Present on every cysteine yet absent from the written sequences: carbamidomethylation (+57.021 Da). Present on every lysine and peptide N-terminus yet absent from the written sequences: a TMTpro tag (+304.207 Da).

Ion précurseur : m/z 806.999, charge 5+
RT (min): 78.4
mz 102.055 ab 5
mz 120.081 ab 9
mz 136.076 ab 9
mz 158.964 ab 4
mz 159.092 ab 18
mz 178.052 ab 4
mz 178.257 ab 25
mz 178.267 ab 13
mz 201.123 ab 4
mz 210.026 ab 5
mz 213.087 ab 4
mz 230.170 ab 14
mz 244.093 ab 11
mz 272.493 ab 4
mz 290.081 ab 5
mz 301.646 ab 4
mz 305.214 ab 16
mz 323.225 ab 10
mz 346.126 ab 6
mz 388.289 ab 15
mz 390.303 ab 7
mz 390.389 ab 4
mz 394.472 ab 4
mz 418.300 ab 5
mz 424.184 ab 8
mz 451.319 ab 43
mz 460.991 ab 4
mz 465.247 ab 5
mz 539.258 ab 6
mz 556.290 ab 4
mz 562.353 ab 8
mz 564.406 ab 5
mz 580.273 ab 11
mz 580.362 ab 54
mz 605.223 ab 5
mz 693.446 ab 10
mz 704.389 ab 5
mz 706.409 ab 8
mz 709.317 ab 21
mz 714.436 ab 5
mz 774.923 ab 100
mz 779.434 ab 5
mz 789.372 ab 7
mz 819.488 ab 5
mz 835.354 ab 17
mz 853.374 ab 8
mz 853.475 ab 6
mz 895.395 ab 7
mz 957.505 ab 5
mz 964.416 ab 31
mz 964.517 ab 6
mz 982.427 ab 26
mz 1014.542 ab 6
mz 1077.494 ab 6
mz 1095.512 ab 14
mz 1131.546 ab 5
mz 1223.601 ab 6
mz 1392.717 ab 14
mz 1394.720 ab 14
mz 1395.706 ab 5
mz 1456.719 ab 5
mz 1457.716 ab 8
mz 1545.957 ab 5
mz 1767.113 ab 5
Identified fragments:
- y1 +K, 451.32
- y2 +E, 580.36
- y3 +I, 693.45
- y4 +C, 853.48
- b1 +C, 465.25
- b2 +D, 580.27
- b3 +E, 709.32
- b4 +W, 895.40
- b5 +S, 982.43
- b6 +I, 1095.51
- b11 2+, 957.51
- y2-H2O, 562.35
- b5-H2O, 964.42
- b6-H2O, 1077.49
- int TED, 346.13
- int SEGK, 706.41
- imm. E, 102.06
- imm. W, 159.09
- intact tag, 305.21
Putative peptide: CDEWSIISEGKIECESAETTEDCIEK (probable)
Modified residues: only the fixed ones
Chemical formula: C151[13C]21H275N35[15N]6O62S3
Calculated monoisotopic mass: 4029.9315 Da
Share of listed intensity explained: 41%
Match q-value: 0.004
Measured neutral mass: 4029.959 Da

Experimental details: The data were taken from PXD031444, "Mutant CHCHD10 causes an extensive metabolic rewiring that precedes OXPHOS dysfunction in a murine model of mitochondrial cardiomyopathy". In terms of species, the sample is from Mus musculus. Conditions of this sample: material: heart. For digestion, trypsin was used. The measurements used Orbitrap Fusion Lumos as the mass spectrometer and HCD for fragmentation.